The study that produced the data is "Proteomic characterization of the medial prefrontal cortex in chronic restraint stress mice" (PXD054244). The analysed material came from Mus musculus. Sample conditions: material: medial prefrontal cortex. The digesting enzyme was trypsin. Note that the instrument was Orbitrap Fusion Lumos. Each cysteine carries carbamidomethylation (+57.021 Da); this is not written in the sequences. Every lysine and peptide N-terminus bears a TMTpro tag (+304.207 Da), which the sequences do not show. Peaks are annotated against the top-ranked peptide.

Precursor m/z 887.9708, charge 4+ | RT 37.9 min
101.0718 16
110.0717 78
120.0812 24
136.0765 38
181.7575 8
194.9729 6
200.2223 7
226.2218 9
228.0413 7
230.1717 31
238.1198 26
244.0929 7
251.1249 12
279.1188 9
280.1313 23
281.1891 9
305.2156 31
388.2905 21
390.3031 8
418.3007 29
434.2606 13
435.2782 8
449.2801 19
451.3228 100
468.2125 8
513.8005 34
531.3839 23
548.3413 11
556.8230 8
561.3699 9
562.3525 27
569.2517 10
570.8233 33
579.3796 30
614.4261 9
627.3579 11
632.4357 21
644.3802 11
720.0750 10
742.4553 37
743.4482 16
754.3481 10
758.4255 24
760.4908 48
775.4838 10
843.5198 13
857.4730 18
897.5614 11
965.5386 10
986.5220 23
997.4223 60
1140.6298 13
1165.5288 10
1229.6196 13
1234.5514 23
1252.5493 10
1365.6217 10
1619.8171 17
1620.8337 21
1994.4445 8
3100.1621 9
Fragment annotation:
y1 +K 451.3228
y2 +Q 579.3796
y3 +Y 742.4553
y4 +D 857.4730
y5 +E 986.5220
y9^2 754.3481
b1 +L 418.3007
b2 +L 531.3839
b3 +T 632.4357
b4 +Q 760.4908
b5 +H 897.5614
b5^2 449.2801
b6^2 +E 513.8005
b7 +N 1140.6298
b7^2 570.8233
b8^2 +I 627.3579
b9^2 +K 843.5198
y2-H2O 561.3699
y2-NH3 562.3525
b3-H2O 614.4261
a1 390.3031
int. EN 244.0929
Q immonium 101.0718
H immonium 110.0717
Y immonium 136.0765
tag ion 305.2156
Match: LLTQHENIKNEIDNYEEDYQK (good, 90%)
Modified residues: only the fixed ones
Elemental formula: C138[13C]21H249N33[15N]6O51
Calculated mass: 3547.8616 Da
Mass error: -2.1 ppm
Bonds covered: 15 of 20
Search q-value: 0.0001
Order taken from the database: N10-I12, D13-E16